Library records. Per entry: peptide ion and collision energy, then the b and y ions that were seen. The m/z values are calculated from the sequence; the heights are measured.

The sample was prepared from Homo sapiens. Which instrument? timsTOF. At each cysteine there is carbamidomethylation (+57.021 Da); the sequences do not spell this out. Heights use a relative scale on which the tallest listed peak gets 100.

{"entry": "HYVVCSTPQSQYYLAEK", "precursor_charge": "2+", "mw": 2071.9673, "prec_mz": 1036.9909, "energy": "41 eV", "moz": [301.130, 400.198, 499.266, 623.340, 659.297, 746.329, 847.377, 1226.605, 1327.653, 1414.685, 1450.642], "abundance": [52, 76, 26, 100, 54, 64, 92, 56, 22, 23, 31], "annotation": ["b2", "b3", "b4", "y5", "b5", "b6", "b7", "y10", "y11", "y12", "b12"]}

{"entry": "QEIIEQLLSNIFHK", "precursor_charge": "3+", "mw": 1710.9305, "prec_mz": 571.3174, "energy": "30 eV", "moz": [258.108, 284.172, 371.193, 373.203, 429.745, 431.240, 484.277, 486.287, 544.324, 550.317, 613.319, 614.838, 658.367, 671.380, 727.922, 741.378, 745.399, 854.462, 858.483, 971.567, 1099.626, 1228.668], "abundance": [28, 33, 36, 43, 22, 35, 43, 39, 34, 33, 15, 35, 49, 23, 19, 8, 100, 23, 57, 15, 9, 11], "annotation": ["b2", "y2", "b3", "y6 2+", "y7 2+", "y3", "b4", "y8 2+", "y4", "y9 2+", "b5", "y10 2+", "y5", "y11 2+", "y12 2+", "b6", "y6", "b7", "y7", "y8", "y9", "y10"]}

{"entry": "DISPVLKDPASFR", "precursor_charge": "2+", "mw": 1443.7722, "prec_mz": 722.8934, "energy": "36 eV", "moz": [229.118, 316.150, 322.187, 409.219, 413.203, 480.257, 512.271, 577.309, 625.356, 692.336, 753.451, 820.431, 868.477, 933.515, 1032.584, 1123.599, 1129.636, 1216.668, 1270.668], "abundance": [5, 5, 8, 5, 9, 4, 7, 100, 13, 18, 7, 6, 28, 13, 4, 3, 13, 11, 6], "annotation": ["b2", "b3", "y2", "y3", "b4", "y4", "b5", "y5", "b6", "y6", "b7", "y7", "b8", "y8", "y9", "b11", "y10", "y11", "b12"]}

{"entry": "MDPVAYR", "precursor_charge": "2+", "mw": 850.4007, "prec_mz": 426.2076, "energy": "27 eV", "moz": [247.075, 338.182, 344.127, 409.219, 443.196, 508.288, 514.233, 605.341, 720.367], "abundance": [4, 8, 11, 63, 4, 47, 3, 100, 20], "annotation": ["b2", "y2", "b3", "y3", "b4", "y4", "b5", "y5", "y6"]}

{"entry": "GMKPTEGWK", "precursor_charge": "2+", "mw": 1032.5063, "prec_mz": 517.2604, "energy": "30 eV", "moz": [390.214, 414.217, 519.256, 620.304, 644.307, 701.329, 717.357, 845.452, 887.408], "abundance": [19, 15, 17, 16, 14, 16, 100, 15, 12], "annotation": ["y3", "b4", "y4", "y5", "b6", "b7", "y6", "y7", "b8"]}

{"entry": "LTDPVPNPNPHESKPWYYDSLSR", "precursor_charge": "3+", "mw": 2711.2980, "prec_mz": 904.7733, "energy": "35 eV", "moz": [330.166, 427.219, 462.267, 526.287, 577.294, 701.344, 737.383, 740.357, 763.884, 765.865, 812.410, 882.921, 903.421, 905.450, 948.479, 988.469, 1045.490, 1068.513, 1089.500, 1094.016, 1143.551, 1186.553, 1192.077, 1226.084, 1249.590], "abundance": [17, 18, 17, 29, 24, 48, 17, 29, 49, 36, 51, 15, 36, 100, 53, 35, 14, 29, 18, 57, 13, 28, 26, 38, 29], "annotation": ["b3", "b4", "y4", "b5", "y5", "y11 2+", "b7", "y6", "b14 2+", "y12 2+", "b15 2+", "y14 2+", "y7", "b16 2+", "b9", "y16 2+", "y17 2+", "b18 2+", "y8", "y18 2+", "y19 2+", "y9", "y20 2+", "b21 2+", "y21 2+"]}

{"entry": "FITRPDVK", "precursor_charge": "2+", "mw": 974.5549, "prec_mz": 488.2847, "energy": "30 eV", "moz": [246.181, 261.160, 361.208, 362.207, 458.261, 518.309, 614.362, 615.361, 715.410, 730.388, 828.494, 829.457], "abundance": [16, 10, 14, 13, 19, 22, 23, 7, 83, 100, 42, 8], "annotation": ["y2", "b2", "y3", "b3", "y4", "b4", "y5", "b5", "y6", "b6", "y7", "b7"]}

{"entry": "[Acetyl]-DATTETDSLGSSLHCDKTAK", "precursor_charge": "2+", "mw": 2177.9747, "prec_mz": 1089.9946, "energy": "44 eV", "moz": [330.130, 431.177, 447.293, 863.326, 972.493, 1059.525, 1120.464], "abundance": [35, 54, 67, 50, 100, 62, 98], "annotation": ["b3", "b4", "y4", "b8", "y8", "y9", "b11"]}

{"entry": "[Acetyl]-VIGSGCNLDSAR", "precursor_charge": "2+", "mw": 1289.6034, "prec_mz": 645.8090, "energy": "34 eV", "moz": [312.192, 333.188, 399.224, 448.215, 561.299, 616.276, 675.342, 730.319, 835.373, 843.403, 892.394, 979.426, 1036.448, 1149.532], "abundance": [30, 35, 13, 100, 18, 18, 18, 22, 25, 43, 24, 9, 90, 15], "annotation": ["b3", "y3", "b4", "y4", "y5", "b6", "y6", "b7", "y7", "b8", "y8", "y9", "y10", "y11"]}